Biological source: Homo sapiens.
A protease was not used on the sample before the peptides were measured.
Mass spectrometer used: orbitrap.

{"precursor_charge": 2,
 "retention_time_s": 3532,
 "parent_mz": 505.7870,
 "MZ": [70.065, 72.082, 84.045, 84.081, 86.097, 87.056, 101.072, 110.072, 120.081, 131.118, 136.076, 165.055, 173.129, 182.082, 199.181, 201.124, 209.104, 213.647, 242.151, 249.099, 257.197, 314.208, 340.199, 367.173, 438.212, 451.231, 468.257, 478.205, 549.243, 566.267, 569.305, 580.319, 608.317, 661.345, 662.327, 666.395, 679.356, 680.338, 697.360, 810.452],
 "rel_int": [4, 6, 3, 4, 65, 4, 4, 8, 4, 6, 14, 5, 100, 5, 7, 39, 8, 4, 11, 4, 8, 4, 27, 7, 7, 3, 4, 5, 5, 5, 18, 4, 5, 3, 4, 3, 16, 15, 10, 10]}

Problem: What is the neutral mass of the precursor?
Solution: Subtract 1.00728 from the m/z and multiply the result by 2: 1009.559 Da.

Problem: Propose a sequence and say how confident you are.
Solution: SLLQTQHAL
Assignment confidence: firm, 99%

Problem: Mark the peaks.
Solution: 340.199 [y3] | 468.257 [y4] | 569.305 [y5] | 697.360 [y6] | 810.452 [y7] | 201.124 [b2] | 314.208 [b3] | 451.231 [y4-NH3] | 679.356 [y6-H2O] | 680.338 [y6-NH3] | 173.129 [a2] | 209.104 [HA internal] | 242.151 [LQ internal] | 367.173 [TQH internal] | 438.212 [TQHA internal] | 84.045 [immonium Q-NH3] | 86.097 [immonium L/I] | 101.072 [immonium Q] | 110.072 [immonium H]